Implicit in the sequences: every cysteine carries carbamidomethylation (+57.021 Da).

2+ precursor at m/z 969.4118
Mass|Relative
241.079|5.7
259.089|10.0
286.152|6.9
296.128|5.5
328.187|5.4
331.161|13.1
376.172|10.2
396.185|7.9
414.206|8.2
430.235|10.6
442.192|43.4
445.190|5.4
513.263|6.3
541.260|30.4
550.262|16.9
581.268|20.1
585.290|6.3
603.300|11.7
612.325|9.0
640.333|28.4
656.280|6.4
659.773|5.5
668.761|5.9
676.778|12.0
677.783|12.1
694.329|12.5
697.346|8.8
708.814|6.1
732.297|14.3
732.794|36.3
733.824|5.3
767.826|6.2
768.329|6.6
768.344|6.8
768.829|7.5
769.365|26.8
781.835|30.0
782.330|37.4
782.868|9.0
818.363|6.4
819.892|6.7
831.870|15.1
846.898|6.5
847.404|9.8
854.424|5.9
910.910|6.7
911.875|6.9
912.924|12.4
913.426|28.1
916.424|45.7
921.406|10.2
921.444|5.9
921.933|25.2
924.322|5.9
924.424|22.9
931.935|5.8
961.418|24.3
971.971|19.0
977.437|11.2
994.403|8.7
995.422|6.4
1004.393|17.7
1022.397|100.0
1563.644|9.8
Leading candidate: ERPES[+79.9663]PM[+15.9949]VPSEQVVEE, very likely, 90%
Mods: phosphorylation on S5 and oxidation on M7; Calculated monoisotopic mass: 1936.8125 Da; Matched intensity: 50%; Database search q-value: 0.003; From protein: FK506-binding protein 15 (FKBP15, Q5T1M5); Residues: 975-990; Precursor neutral mass: 1936.809 Da
Peaks accounted for:
y3	376.172
y5	603.300
y8	916.424
b2	286.152
b8	1022.397
b12 2+	732.297
b13 2+	781.835
y2-H2O	259.089
y5-H2O	585.290
b5-H3PO4	581.268
b8-H3PO4	924.424
b8-H2O	1004.393
b15-H3PO4 2+	846.898
a8	994.403
int VVE	328.187
int PSEQ	442.192
int PSEQV	541.260
int PSEQVV	640.333
b13 2+ isotope	782.330
b15-H3PO4 2+ isotope	847.404

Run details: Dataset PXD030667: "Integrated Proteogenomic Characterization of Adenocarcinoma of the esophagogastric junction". The origin of the sample is Homo sapiens. Protease: trypsin. Spectra from autoflex.